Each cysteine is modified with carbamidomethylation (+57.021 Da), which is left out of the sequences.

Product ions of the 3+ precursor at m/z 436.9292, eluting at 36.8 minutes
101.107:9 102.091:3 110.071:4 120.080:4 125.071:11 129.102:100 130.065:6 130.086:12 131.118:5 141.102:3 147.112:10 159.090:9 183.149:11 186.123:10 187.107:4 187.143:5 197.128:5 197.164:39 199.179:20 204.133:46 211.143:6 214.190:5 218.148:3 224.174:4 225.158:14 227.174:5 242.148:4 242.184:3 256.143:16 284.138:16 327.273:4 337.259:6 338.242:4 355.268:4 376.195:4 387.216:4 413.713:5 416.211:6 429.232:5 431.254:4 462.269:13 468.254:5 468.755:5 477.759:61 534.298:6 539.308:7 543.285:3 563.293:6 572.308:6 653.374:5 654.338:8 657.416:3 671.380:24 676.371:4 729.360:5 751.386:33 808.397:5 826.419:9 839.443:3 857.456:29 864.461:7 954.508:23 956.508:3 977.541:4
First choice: KILPWVRPDGK
Match confidence: 99%
Modifications: none
Chemical formula: C62H101N17O14
Monoisotopic mass: 1307.7714 Da
Explained intensity: 76%
Cleavages seen: 8 of 10
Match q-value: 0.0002
Protein: S-adenosylmethionine synthase (metK, A0A0K2G880)
Protein's organism: Nitrospira moscoviensis
Precursor neutral mass: 1307.766 Da
Order not fixed by the main ion series: K1-I2, P8-D9
Assignments:
mz,ion
147.112,y1
204.133,y2
416.211,y4
572.308,y5
671.380,y6
857.456,y7
429.232,y7(2+)
954.508,y8
477.759,y8(2+)
534.298,y9(2+)
242.184,b2
355.268,b3
129.102,y1-H2O
130.086,y1-NH3
186.123,y2-H2O
187.107,y2-NH3
653.374,y6-H2O
839.443,y7-H2O
468.755,y8-H2O(2+)
224.174,b2-H2O
225.158,b2-NH3
337.259,b3-H2O
338.242,b3-NH3
218.148,b4-NH3(2+)
101.107,a1
214.190,a2
327.273,a3
431.254,precursor-NH3(3+)
183.149,int. LP-CO
199.179,int. IL-CO
211.143,int. LP
227.174,int. IL
256.143,int. PW-CO
284.138,int. PW
468.254,int. VRPD
539.308,int. PWVR
751.386,int. PWVRPD
159.090,immonium W

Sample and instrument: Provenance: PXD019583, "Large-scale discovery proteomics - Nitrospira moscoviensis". Derived from Nitrospira moscoviensis. The sample: run type: fraction series; strain: M-1; genome: NZ_CP011801.1; material: cells; medium: NOB mineral salts medium with nitrite; setting: membrane bioreactor, steady state; extract: soluble protein fraction, high pH reversed-phase fractionated; fraction: high pH fraction 7. Proteins were proteolysed with trypsin. Instrument of acquisition: Q Exactive.